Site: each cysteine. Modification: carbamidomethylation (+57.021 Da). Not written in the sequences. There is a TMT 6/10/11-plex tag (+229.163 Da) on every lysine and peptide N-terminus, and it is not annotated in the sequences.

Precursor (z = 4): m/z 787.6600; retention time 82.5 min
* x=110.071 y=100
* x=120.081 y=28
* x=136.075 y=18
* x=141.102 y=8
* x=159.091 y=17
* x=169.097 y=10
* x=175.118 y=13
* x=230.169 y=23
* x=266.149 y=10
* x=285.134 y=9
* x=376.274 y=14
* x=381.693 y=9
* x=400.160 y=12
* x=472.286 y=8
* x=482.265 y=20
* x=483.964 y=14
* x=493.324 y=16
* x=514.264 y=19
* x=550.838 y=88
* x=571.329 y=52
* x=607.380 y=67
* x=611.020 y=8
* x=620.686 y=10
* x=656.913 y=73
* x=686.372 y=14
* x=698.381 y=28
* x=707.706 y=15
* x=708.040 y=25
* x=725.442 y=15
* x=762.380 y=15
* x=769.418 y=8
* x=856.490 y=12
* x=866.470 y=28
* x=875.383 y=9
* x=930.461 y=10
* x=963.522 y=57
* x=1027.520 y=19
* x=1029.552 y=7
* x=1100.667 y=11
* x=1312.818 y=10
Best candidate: KLGIDDLVHFDFM(+15.99)DPPAPETLM(+15.99)R
Estimated probability: 0.90
Runners-up: n/a
PTMs: oxidation on M13 and oxidation on M22 | Mass error: -2.5 ppm | Intensity explained: 89% | Backbone bonds with an ion: 10 of 22 | Order not fixed by the main ion series: K1-D5, F10-D11, F12-D14, P16-A17, P18-M22
Marked peaks: Imm-H (110.071), b6++ (550.838), b8++ (656.913), b7++ (607.380), y9-CH4SO (963.522), b11+++ (571.329), Imm-F (120.081), y6-CH4SO (698.381), y8-CH4SO (866.470), b14+++ isotope (708.040), whole tag (230.169), y9-CH4SO++ (482.265), y9++ (514.264), y9 (1027.520), b5++ (493.324), y6 (762.380), b9++ (725.442), b14+++ (707.706), b9+++ (483.964), y1 (175.118), internal HFD (400.160), b11++ (856.490), b6 (1100.667), b8 (1312.818), y8 (930.461), internal PPA (266.149), internal PA (169.097), y6++ (381.693), internal HF (285.134), y7-CH4SO (769.418), internal PA-CO (141.102), y4-CH4SO (472.286)

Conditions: The biological source of the sample is Mus musculus. Experimental condition: material: CD4+ T cell blasts; extract: streptavidin affinity purification; mixed: p110δ-AviTag vs control pull-down, unstimulated vs TCR-stimulated. The digestion used trypsin. Setup: Q Exactive Plus, HCD.